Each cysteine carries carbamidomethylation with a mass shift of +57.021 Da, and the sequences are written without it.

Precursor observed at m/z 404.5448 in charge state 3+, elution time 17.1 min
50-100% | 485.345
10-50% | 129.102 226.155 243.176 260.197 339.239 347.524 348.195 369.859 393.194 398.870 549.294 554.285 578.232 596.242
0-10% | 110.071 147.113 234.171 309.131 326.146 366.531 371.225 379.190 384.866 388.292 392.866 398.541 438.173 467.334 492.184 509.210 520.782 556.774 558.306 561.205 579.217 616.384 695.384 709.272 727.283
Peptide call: NGHEASMPKIK (very strong)
Modified residues: none
Calculated monoisotopic mass: 1210.6128 Da
Precursor mass error: -0.2 ppm
Intensity explained: 72%
Neutral mass: 1210.613 Da
Order not fixed by the main ion series: none
Marked peaks: 147.113 [y(1)] | 260.197 [y(2)] | 388.292 [y(3)] | 485.345 [y(4)] | 243.176 [y(4)^2] | 616.384 [y(5)] | 520.782 [y(9)^2] | 347.524 [y(9)^3] | 549.294 [y(10)^2] | 366.531 [y(10)^3] | 309.131 [b(3)] | 438.173 [b(4)] | 509.210 [b(5)] | 596.242 [b(6)] | 727.283 [b(7)] | 129.102 [y(1)-H2O] | 467.334 [y(4)-H2O] | 492.184 [b(5)-NH3] | 578.232 [b(6)-H2O] | 579.217 [b(6)-NH3] | 709.272 [b(7)-H2O] | 398.541 [p-H2O^3] | 398.870 [p-NH3^3] | 226.155 [internal PK] | 339.239 [internal PKI] | 110.071 [imm H]

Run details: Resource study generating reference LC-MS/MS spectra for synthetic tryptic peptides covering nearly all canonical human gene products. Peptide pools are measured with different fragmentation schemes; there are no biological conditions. Sample conditions: run type: standard. Dissociation method: HCD. These are synthetic peptides, not a digest.